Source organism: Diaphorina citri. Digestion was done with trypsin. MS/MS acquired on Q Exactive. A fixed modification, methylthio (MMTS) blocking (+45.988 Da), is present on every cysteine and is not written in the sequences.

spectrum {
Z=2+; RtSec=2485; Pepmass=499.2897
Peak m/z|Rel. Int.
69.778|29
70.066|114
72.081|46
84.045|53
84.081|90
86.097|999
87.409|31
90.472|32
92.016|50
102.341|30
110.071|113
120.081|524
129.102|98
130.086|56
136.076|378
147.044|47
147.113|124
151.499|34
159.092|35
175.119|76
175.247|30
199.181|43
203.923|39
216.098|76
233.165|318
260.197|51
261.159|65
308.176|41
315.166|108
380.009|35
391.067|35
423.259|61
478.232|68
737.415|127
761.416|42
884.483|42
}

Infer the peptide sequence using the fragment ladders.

The uncharged mass of the precursor at m/z 499.2897 (2+) is 996.565 Da.

Here is the y series, read from the C-terminus and starting from water plus a proton (19.018):
y1 147.113: +128.095 = K
y2 260.197: +113.084 = L/I
y3 423.259: +163.062 = Y
y 737.415: +314.156 = a gap consistent with K + W, or Q + W
y 884.483: +147.068 = F
Intact peptide (MH+) less the final y ion: 113.09 = L/I

Partial sequence: LF[314.156 Da]YLK. Read L as L or I.

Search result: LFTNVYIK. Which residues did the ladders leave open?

Gap 314.156 -> TNV (314.159)
The peptide's calculated mass is 996.564 Da.

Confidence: 98%
Annotation: imm(V) = 72.081 | imm(K-NH3) = 84.081 | imm(L/I) = 86.097 | imm(F) = 120.081 | y1-H2O = 129.102 | y1-NH3 = 130.086 | imm(Y) = 136.076 | y1 = 147.113 | int(TN) = 216.098 | a2 = 233.165 | y2 = 260.197 | b2 = 261.159 | int(TNV) = 315.166 | y3 = 423.259 | int(TNVY) = 478.232 | y6 = 737.415 | y7 = 884.483